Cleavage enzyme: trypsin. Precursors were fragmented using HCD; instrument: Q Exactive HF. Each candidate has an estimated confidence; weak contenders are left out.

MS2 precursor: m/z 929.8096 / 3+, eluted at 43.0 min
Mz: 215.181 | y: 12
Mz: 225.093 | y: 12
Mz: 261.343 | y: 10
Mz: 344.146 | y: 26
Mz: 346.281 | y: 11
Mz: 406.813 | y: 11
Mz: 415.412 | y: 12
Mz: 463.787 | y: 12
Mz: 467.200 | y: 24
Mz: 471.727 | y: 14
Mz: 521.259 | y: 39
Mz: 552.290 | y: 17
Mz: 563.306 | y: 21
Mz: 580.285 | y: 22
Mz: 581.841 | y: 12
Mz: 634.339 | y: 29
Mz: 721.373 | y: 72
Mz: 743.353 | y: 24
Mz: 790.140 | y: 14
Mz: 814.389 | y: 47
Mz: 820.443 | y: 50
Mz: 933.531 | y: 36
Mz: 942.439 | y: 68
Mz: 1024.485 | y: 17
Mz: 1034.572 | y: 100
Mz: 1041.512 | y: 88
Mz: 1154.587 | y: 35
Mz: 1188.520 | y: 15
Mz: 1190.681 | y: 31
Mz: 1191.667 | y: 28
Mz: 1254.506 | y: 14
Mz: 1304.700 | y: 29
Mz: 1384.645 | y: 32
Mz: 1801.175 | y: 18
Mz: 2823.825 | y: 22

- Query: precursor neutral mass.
  The neutral mass is 2786.407 Da, from (m/z − 1.00728) × 3.

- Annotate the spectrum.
  563.306 is y5; 634.339 is y6; 721.373 is y7; 820.443 is y8; 933.531 is y9; 1034.572 is y10; 1190.681 is y12; 1304.700 is y13; 467.200 is b4; 580.285 is b5; 743.353 is b6; 814.389 is b7; 942.439 is b8; 471.727 is b8²⁺; 1041.512 is b9; 521.259 is b9²⁺; 1154.587 is b10; 1384.645 is b12; 1024.485 is b9-NH3; 552.290 is a5; 344.146 is internal IDD

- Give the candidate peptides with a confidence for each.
  SNQHIYAQVIDDVNGVTLVSASTLDK, 0.99

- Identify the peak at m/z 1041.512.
  For m/z 1041.512, the assignment is b9: the first 9 residues (SNQHIYAQV), charge 1+.

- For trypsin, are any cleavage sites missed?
  Zero missed sites.

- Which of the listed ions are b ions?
  b4, b5, b6, b7, b8, b9, b10 and b12.

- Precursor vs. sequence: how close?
  The m/z calculates to 929.8102, so the error is -0.6 ppm.